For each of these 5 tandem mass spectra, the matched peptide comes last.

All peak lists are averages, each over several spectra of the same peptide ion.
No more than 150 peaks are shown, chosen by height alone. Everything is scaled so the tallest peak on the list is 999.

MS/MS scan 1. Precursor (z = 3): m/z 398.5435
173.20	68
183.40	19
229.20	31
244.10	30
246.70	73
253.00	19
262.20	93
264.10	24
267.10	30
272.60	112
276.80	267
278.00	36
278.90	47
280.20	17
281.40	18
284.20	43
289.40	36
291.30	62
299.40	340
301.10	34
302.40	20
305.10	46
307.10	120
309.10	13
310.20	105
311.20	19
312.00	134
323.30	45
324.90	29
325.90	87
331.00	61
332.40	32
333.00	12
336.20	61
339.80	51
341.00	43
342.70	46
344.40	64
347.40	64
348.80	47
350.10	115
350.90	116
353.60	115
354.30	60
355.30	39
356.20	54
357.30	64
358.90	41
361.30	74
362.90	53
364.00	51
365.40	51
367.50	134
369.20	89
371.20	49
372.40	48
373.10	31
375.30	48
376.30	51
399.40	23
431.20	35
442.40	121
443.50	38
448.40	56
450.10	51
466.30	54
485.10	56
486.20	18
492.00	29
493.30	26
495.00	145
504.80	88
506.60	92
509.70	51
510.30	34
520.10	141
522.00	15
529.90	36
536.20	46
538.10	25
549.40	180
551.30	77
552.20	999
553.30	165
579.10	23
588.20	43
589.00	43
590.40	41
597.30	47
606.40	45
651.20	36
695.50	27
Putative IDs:
#1 TVVADGVGQGYK, very high, 98%
Modified residues: none | Formula: C52H84N14O18 | Share of listed intensity explained: 29%
Assigned peaks: 272.60 is b6++, 276.80 is y5++, 310.20 is y2+, 350.10 is b8++ or y3-NH3+, 371.20 is b4+, 495.00 is y4+, 552.20 is y5+, 553.30 is y5+ isotope

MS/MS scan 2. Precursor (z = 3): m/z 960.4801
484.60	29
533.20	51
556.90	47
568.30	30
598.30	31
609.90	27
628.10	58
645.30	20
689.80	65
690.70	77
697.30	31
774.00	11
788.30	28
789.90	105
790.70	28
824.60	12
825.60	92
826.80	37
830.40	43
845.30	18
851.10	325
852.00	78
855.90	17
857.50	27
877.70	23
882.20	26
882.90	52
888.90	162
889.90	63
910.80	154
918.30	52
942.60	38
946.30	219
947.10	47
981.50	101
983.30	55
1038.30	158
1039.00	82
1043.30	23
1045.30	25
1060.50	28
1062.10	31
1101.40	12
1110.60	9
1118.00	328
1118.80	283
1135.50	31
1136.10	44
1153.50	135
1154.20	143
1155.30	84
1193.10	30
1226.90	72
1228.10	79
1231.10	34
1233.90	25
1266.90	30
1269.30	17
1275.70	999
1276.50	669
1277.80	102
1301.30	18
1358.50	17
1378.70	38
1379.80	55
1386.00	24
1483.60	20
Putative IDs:
#1 SGANPFAC(+57.02)IAAGIASLWGPAHGGANEAALK, very high, 99%
Modified residues: carbamidomethylation on C8 | Formula: C127H195N37O38S | Share of listed intensity explained: 29%
Assigned peaks: 484.60 is y10++, 825.60 is y17++, 851.10 is y26+++, 910.80 is y19++, 946.30 is y20++, 1038.30 is y22++, 1039.00 is y11+, 1118.00 is b12+, 1118.80 is b12+ isotope, 1193.10 is y13+

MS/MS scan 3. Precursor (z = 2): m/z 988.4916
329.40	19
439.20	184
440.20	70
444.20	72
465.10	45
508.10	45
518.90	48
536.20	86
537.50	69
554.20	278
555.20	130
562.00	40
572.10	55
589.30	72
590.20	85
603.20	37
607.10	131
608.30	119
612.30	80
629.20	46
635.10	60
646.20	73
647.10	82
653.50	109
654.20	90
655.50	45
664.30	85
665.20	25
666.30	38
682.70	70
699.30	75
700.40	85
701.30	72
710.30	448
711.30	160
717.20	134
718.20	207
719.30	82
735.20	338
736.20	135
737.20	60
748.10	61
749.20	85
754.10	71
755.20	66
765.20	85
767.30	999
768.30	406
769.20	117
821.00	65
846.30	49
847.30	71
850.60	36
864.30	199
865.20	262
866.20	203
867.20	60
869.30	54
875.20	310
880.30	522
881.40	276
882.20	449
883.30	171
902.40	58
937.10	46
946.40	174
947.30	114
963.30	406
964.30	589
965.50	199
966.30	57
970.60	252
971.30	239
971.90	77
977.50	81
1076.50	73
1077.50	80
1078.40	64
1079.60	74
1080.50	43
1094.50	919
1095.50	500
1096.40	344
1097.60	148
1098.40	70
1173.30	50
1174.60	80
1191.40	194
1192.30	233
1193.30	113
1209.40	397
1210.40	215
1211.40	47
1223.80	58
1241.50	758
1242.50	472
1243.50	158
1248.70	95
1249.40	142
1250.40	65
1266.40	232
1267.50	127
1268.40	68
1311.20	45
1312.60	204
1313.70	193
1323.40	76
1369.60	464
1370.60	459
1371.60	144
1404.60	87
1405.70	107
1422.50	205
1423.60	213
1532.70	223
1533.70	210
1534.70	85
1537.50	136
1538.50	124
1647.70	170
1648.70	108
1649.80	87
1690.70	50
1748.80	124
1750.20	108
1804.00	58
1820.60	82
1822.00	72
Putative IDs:
#1 NLTDYGAFVDLGGVDGLLH, very high, 99%
Modified residues: none | Formula: C89H134N22O29 | Share of listed intensity explained: 70%
Assigned peaks: 439.20 is y4+, 440.20 is y4+ isotope, 444.20 is b4+, 536.20 is y5-H2O+, 554.20 is y5+, 555.20 is y5+ isotope, 589.30 is b5-H2O+, 590.20 is b5-NH3+, 607.10 is b5+, 646.20 is b6-H2O+, 647.10 is b6-NH3+, 664.30 is b6+, 665.20 is b6+ isotope, 710.30 is y7+, 711.30 is y7+ isotope, 717.20 is b7-H2O+, 718.20 is b7-NH3+, 719.30 is b7-NH3+ isotope, 735.20 is b7+, 736.20 is b7+ isotope, 767.30 is y8+, 768.30 is y8+ isotope, 864.30 is b8-H2O+, 865.20 is b8-NH3+, 875.20 is y17++, 880.30 is y9+, 881.40 is y9+ isotope, 882.20 is b8+, 883.30 is b8+ isotope, 963.30 is b9-H2O+, 964.30 is b9-NH3+, 1076.50 is y11-H2O+, 1094.50 is y11+, 1095.50 is y11+ isotope, 1191.40 is b11-H2O+, 1209.40 is b11+, 1210.40 is b11+ isotope, 1241.50 is y12+, 1242.50 is y12+ isotope, 1249.40 is b12-NH3+, 1250.40 is b12-NH3+ isotope, 1266.40 is b12+, 1267.50 is b12+ isotope, 1312.60 is y13+, 1313.70 is y13+ isotope, 1323.40 is b13+, 1369.60 is y14+, 1370.60 is y14+ isotope, 1404.60 is b14-H2O+, 1422.50 is b14+, 1423.60 is b14+ isotope, 1532.70 is y15+, 1533.70 is y15+ isotope, 1537.50 is b15+, 1538.50 is b15+ isotope, 1647.70 is y16+, 1648.70 is y16+ isotope, 1690.70 is b17-NH3+, 1748.80 is y17+

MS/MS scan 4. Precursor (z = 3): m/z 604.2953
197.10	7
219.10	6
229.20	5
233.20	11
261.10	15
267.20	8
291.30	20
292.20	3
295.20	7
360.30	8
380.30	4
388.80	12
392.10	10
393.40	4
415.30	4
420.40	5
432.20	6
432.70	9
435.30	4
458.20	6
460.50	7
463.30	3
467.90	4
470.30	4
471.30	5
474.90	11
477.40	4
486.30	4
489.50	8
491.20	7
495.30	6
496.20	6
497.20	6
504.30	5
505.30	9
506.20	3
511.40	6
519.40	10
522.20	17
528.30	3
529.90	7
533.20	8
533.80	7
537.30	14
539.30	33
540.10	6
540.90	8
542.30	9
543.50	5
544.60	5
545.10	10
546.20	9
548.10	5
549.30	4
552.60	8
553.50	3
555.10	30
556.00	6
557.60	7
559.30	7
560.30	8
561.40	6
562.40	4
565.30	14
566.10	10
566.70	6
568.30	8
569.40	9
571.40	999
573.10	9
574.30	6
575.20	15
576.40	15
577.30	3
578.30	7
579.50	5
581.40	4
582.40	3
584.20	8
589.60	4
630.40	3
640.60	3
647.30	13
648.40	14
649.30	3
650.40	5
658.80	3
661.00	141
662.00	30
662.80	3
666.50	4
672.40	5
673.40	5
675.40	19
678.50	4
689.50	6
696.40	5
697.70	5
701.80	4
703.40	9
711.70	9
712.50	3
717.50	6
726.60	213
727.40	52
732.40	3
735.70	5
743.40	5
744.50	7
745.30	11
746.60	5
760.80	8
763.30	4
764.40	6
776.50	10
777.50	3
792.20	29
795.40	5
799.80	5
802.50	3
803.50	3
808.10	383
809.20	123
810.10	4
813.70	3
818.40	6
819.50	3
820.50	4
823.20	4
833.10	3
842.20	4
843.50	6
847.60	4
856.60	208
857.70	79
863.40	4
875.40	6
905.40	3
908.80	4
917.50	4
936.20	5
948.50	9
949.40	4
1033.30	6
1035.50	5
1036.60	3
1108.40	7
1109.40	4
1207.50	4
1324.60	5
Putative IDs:
#1 VPYMLVC(+57.02)GDKEVESGK, very high, 99%
Modified residues: carbamidomethylation on C7 | Formula: C78H127N19O26S2 | Share of listed intensity explained: 63%
Assigned peaks: 539.30 is y14+++, 555.10 is y10++, 571.40 is y15+++, 661.00 is y12++, 726.60 is y13++, 808.10 is y14++, 856.60 is y15++

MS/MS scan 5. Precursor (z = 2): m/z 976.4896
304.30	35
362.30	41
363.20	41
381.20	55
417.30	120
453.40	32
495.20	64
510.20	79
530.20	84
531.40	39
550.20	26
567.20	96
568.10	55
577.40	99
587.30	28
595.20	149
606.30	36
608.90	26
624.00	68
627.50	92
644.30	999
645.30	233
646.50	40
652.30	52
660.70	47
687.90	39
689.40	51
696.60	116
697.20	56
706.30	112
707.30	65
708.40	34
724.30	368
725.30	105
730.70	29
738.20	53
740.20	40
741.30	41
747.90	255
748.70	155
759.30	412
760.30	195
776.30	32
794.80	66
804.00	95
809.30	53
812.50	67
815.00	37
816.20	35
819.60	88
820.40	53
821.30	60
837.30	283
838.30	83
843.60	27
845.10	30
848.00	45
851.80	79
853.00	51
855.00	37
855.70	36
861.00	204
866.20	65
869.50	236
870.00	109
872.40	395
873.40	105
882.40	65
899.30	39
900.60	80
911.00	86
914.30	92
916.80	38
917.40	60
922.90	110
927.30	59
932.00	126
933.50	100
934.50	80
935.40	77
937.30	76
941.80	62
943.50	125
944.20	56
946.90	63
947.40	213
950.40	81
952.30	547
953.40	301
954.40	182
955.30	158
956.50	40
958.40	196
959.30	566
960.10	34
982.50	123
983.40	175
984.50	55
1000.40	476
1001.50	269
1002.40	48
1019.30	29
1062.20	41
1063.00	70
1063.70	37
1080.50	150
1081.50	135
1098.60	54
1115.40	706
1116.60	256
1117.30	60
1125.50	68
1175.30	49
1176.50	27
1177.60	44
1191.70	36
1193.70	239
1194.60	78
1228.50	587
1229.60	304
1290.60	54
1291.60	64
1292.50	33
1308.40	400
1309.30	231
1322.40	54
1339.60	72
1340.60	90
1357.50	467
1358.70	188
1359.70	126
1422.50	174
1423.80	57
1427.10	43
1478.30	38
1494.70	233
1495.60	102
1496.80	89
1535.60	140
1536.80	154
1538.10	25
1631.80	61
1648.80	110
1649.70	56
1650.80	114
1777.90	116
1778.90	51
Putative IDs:
#1 TLNEHELDQLDNIIER, very high, 99%
Modified residues: none | Formula: C82H134N24O31 | Share of listed intensity explained: 57%
Assigned peaks: 530.20 is y4+, 567.20 is a5+, 595.20 is b5+, 644.30 is y5+, 645.30 is y5+ isotope, 706.30 is b6-H2O+, 724.30 is b6+, 725.30 is b6+ isotope, 741.30 is y6-H2O+, 747.90 is y12++, 759.30 is y6+, 760.30 is y6+ isotope, 809.30 is a7+, 837.30 is b7+, 838.30 is b7+ isotope, 869.50 is y14++, 872.40 is y7+, 873.40 is y7+ isotope, 952.30 is b8+, 953.40 is b8+ isotope, 983.40 is y8-NH3+, 984.50 is y8-NH3+ isotope, 1000.40 is y8+, 1001.50 is y8+ isotope, 1080.50 is b9+, 1115.40 is y9+, 1116.60 is y9+ isotope, 1228.50 is y10+, 1229.60 is y10+ isotope, 1308.40 is b11+, 1309.30 is b11+ isotope, 1339.60 is y11-H2O+, 1340.60 is y11-NH3+, 1357.50 is y11+, 1358.70 is y11+ isotope, 1422.50 is b12+, 1494.70 is y12+, 1495.60 is y12+ isotope, 1535.60 is b13+, 1648.80 is b14+, 1649.70 is b14+ isotope, 1777.90 is b15+, 1778.90 is b15+ isotope

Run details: Origin (species): Escherichia coli. Frag. method: CID. Expect fragment mass errors of up to 0.5 m/z.